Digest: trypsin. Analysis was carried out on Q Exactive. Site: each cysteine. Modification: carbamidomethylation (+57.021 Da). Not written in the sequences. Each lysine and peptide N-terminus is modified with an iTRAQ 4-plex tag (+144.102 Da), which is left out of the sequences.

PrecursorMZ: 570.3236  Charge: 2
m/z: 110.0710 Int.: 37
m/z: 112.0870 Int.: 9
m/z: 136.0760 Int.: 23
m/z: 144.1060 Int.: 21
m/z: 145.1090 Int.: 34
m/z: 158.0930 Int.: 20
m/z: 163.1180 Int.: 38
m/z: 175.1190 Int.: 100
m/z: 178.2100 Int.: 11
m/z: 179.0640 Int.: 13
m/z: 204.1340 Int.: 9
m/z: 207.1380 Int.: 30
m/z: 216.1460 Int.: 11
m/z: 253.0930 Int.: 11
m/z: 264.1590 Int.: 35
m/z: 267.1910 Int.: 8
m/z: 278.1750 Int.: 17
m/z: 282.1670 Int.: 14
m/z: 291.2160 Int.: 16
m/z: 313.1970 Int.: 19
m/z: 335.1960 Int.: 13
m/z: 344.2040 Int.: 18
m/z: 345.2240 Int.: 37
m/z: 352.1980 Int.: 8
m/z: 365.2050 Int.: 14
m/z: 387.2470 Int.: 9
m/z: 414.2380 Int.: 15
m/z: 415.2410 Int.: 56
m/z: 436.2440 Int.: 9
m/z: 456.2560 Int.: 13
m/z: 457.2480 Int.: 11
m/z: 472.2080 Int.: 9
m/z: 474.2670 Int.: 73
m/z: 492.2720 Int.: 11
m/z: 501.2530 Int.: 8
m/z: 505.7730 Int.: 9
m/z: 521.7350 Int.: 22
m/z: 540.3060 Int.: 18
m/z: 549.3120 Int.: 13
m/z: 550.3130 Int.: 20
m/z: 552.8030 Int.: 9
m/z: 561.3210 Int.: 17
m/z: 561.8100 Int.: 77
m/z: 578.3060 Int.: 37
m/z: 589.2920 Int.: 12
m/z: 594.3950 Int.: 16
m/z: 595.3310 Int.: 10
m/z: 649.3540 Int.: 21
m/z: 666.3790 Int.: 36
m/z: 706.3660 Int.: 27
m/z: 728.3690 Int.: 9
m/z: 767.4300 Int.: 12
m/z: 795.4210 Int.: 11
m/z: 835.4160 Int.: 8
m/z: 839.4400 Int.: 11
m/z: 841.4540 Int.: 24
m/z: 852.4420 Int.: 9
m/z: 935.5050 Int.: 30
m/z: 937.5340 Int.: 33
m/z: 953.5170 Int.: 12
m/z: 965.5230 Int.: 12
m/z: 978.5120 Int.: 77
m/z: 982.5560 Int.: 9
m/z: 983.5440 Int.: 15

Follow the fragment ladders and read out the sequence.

For precursor m/z 570.3236 and charge 2+: neutral mass 1138.633 Da.

y series read C-terminus first; origin at water plus a proton (19.018):
y1 175.1190: +156.1012 = R
y3 345.2240: +170.1050 = a gap that may be A + V, or G + L/I (this step gives no order)
y4 474.2670: +129.0430 = E
y5 589.2920: +115.0250 = D
Interval from the last y ion to the full peptide (MH+): 550.35 = a gap, left open

We read the b series from the N-terminus, starting from a proton (1.007):
b1 282.1670: +281.1597 = H with the terminal +144.10
b? 666.3790: +384.2120 = a gap, left open
b? 795.4210: +129.0420 = E
b? 852.4420: +57.0210 = G
b? 965.5230: +113.0810 = L/I
Difference between MH+ less water and the last b ion: 156.11 = R

Across the two ladders, b 282.1670 to the complement of y 589.2920: 269.19 = a gap that may be L/I + R (this step gives no order)

From these steps alone: H[269.19 Da]DEGLR. L is written for L/I.

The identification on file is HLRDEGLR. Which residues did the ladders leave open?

269.19: LR, 269.185 by calculation
Calculated mass 1138.633 Da; observed 1138.633 Da.

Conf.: 99%
Assignments:
110.07 imm. H
112.09 imm. R-NH3
145.11 tag ion
158.09 y1-NH3
175.12 y1
282.17 b1
345.22 y3
456.26 y4-H2O
474.27 y4
561.32 p-H2O(2+)
561.81 p-NH3(2+)
589.29 y5
649.35 b4-NH3
666.38 b4
728.37 y6-NH3
767.43 a5
795.42 b5
835.42 b6-NH3
841.45 y7-NH3
852.44 b6
937.53 a7
965.52 b7